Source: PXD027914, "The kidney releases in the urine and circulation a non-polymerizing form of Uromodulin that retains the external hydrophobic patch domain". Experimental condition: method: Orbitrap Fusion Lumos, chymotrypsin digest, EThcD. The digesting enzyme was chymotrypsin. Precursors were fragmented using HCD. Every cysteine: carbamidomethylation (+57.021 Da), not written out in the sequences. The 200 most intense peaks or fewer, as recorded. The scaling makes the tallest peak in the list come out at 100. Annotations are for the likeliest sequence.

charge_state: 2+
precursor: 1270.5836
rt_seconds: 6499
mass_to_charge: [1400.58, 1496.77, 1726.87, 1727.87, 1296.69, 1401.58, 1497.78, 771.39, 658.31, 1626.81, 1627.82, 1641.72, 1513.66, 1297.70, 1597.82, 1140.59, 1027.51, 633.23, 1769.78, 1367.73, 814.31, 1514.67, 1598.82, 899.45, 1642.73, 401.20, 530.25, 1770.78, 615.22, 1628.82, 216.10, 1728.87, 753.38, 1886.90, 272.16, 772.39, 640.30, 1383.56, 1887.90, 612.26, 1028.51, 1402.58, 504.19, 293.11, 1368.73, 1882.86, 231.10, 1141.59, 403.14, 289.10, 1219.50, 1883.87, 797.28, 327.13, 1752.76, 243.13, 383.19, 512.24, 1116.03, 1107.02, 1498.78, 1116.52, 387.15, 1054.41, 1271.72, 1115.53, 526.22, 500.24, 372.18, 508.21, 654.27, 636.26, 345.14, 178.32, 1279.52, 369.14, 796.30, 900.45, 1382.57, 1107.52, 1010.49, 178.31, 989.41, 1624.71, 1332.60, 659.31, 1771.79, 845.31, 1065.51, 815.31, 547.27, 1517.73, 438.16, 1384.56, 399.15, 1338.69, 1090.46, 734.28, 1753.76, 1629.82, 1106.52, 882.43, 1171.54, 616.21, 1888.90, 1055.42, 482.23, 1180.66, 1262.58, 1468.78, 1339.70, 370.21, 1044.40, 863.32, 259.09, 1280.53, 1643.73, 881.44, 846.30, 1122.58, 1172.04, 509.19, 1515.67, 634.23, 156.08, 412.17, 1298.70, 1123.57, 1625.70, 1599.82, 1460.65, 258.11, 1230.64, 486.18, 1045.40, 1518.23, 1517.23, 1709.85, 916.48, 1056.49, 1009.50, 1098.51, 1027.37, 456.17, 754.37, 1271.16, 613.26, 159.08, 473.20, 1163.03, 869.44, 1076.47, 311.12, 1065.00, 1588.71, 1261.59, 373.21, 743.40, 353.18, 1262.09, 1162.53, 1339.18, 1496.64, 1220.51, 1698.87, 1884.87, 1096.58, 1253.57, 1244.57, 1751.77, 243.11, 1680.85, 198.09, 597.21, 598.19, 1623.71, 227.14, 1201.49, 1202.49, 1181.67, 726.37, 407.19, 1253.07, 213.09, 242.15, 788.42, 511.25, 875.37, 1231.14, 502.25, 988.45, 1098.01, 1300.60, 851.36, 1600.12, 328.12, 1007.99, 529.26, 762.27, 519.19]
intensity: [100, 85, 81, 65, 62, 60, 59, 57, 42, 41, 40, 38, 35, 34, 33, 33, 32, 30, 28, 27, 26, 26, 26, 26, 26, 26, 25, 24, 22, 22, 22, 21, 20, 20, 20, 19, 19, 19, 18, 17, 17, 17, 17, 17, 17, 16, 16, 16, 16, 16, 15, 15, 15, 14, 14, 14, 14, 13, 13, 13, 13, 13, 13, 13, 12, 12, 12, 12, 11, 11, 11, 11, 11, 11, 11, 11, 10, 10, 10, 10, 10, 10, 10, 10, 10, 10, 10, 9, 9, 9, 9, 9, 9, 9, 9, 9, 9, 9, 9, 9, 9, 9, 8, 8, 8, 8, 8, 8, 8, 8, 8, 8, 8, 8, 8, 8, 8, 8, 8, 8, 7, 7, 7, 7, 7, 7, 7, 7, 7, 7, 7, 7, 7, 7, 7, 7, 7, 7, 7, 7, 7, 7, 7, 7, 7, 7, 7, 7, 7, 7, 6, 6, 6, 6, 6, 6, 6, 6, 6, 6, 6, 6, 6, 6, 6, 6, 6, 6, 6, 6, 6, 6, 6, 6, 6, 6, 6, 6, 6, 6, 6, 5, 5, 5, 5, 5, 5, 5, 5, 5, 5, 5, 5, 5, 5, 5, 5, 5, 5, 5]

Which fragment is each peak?
311.12 -> y2; 412.17 -> y3; 526.22 -> y4; 654.27 -> y5; 814.31 -> y6; 1044.40 -> y8; 1400.58 -> y11; 1513.66 -> y12; 1641.72 -> y13; 1769.78 -> y14; 1882.86 -> y15; 159.08 -> b2; 272.16 -> b3; 401.20 -> b4; 530.25 -> b5; 658.31 -> b6; 771.39 -> b7; 899.45 -> b8; 1027.51 -> b9; 1140.59 -> b10; 1296.69 -> b11; 1367.73 -> b12; 1496.77 -> b13; 1597.82 -> b14; 1726.87 -> b15; 1886.90 -> b16; 1007.99 -> b17²⁺; 1065.00 -> b18²⁺; 1115.53 -> b19²⁺; 293.11 -> y2-H2O; 508.21 -> y4-H2O; 509.19 -> y4-NH3; 636.26 -> y5-H2O; 796.30 -> y6-H2O; 797.28 -> y6-NH3; 1027.37 -> y8-NH3; 1382.57 -> y11-H2O; 1383.56 -> y11-NH3; 1496.64 -> y12-NH3; 1623.71 -> y13-H2O; 1624.71 -> y13-NH3; 1751.77 -> y14-H2O; 1752.76 -> y14-NH3; 383.19 -> b4-H2O; 512.24 -> b5-H2O; 640.30 -> b6-H2O; 753.38 -> b7-H2O; 881.44 -> b8-H2O; 882.43 -> b8-NH3; 1009.50 -> b9-H2O; 1010.49 -> b9-NH3; 1122.58 -> b10-H2O; 1709.85 -> b15-NH3; 1056.49 -> b18-NH3²⁺; 1106.52 -> b19-H2O²⁺; 1107.02 -> b19-NH3²⁺; 1171.54 -> b20-NH3²⁺; 373.21 -> a4; 502.25 -> a5; 743.40 -> a7; 1468.78 -> a13; 1698.87 -> a15; 1261.59 -> p-H2O²⁺; 198.09 -> internal-NT-H2O; 213.09 -> internal-ET-H2O; 216.10 -> internal-NT; 231.10 -> internal-ET; 242.15 -> internal-QL; 243.11 -> internal-QN; 243.13 -> internal-LE; 258.11 -> internal-EQ; 259.09 -> internal-EE; 289.10 -> internal-CQ; 327.13 -> internal-NTE-H2O; 345.14 -> internal-NTE; 369.14 -> internal-EEQ-H2O; 370.21 -> internal-QLQ; 372.18 -> internal-LEE; 387.15 -> internal-EEQ; 403.14 -> internal-CQN; 473.20 -> internal-QNTE; 500.24 -> internal-LEEQ; 504.19 -> internal-CQNT; 519.19 -> internal-TECQ; 659.31 -> b6 M+1; 772.39 -> b7 M+1; 815.31 -> y6 M+1; 900.45 -> b8 M+1; 1028.51 -> b9 M+1; 1045.40 -> y8 M+1; 1065.51 -> b18²⁺ M+1; 1107.52 -> b19-NH3²⁺ M+1; 1116.03 -> b19²⁺ M+1; 1116.52 -> b19²⁺ M+2; 1141.59 -> b10 M+1; 1172.04 -> b20-NH3²⁺ M+1; 1262.09 -> p-H2O²⁺ M+1; 1262.58 -> p-H2O²⁺ M+2; 1297.70 -> b11 M+1; 1298.70 -> b11 M+2; 1368.73 -> b12 M+1; 1384.56 -> y11-NH3 M+1; 1401.58 -> y11 M+1; 1402.58 -> y11 M+2; 1497.78 -> b13 M+1; 1498.78 -> b13 M+2; 1514.67 -> y12 M+1; 1515.67 -> y12 M+2; 1598.82 -> b14 M+1; 1599.82 -> b14 M+2; 1625.70 -> y13-NH3 M+1; 1642.73 -> y13 M+1; 1643.73 -> y13 M+2; 1727.87 -> b15 M+1; 1728.87 -> b15 M+2; 1753.76 -> y14-NH3 M+1; 1770.78 -> y14 M+1; 1771.79 -> y14 M+2; 1883.87 -> y15 M+1; 1884.87 -> y15 M+2; 1887.90 -> b16 M+1; 1888.90 -> b16 M+2

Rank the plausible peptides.
SALEEQLQQIRAETECQNTEY
Probability: 99%

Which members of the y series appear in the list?
y2, y3, y4, y5, y6, y8, y11, y12, y13, y14 and y15.

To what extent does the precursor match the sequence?
Against the calculated m/z of 1270.5821, the error is +1.2 ppm.

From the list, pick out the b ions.
b2, b3, b4, b5, b6, b7, b8, b9, b10, b11, b12, b13, b14, b15, b16, b17, b18 and b19.

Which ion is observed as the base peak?
Identity of m/z 1400.58: y11 - the last 11 residues (RAETECQNTEY), charge 1+.